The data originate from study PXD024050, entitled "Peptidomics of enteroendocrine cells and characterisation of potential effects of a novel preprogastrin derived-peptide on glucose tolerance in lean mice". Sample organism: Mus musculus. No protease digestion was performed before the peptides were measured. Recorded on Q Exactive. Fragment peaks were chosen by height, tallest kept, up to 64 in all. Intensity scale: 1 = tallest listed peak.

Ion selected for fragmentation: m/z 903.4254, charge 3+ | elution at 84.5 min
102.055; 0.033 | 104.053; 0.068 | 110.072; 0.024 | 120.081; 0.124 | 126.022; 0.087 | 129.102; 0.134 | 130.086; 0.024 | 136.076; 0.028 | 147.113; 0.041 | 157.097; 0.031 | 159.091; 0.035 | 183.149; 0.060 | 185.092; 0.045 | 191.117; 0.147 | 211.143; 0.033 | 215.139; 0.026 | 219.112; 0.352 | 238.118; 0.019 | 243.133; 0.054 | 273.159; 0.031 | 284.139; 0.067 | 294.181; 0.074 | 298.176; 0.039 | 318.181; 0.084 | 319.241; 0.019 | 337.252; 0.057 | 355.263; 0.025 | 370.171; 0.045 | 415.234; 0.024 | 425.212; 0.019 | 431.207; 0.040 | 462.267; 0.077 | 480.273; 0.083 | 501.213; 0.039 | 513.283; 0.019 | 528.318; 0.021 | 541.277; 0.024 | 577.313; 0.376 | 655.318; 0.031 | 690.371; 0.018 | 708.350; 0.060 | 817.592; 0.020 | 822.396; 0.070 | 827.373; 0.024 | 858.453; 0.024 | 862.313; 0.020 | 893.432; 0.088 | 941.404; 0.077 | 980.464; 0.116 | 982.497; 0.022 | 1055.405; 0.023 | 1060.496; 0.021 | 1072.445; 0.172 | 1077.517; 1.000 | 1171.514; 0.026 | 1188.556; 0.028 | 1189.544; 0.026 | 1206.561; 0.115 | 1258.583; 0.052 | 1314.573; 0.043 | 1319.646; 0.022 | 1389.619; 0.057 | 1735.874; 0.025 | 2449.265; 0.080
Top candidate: AFVPISGWNGDNMLEPSANMPWFK
Reliability: high, 99%
Lower-ranked matches: none
Precursor mass error: -0.7 ppm | Cleavages seen: 16 of 23 | Protein: Elongation factor 1-alpha 1 (Eef1a1, P10126) | Location: 189-212 | Protein's organism: Mus musculus | Precursor neutral mass: 2707.254 Da | Residues whose order the peaks leave open: A1-F2, S6-W8, N9-N12, P21-W22
Identified fragments:
y1: 147.113
y2: 294.181
y4: 577.313
y5: 708.350
y6: 822.396
y7: 893.432
y8: 980.464
y9: 1077.517
y10: 1206.561
y11: 1319.646
b2: 219.112
b3: 318.181
b4: 415.234
b5: 528.318
b8: 858.453
b12: 1258.583
b13: 1389.619
y1-H2O: 129.102
y1-NH3: 130.086
y9-NH3: 1060.496
y10-H2O: 1188.556
y10-NH3: 1189.544
a2: 191.117
int. PS-CO: 157.097
int. PI-CO: 183.149
int. PS: 185.092
int. PI: 211.143
int. LE-CO: 215.139
int. LE: 243.133
int. PW: 284.139
int. PIS: 298.176
int. PSAN: 370.171
int. PWF: 431.207
int. PSANM: 501.213
int. PISGW: 541.277
int. PISGWN: 655.318
immonium E: 102.055
immonium M: 104.053
immonium F: 120.081
immonium W: 159.091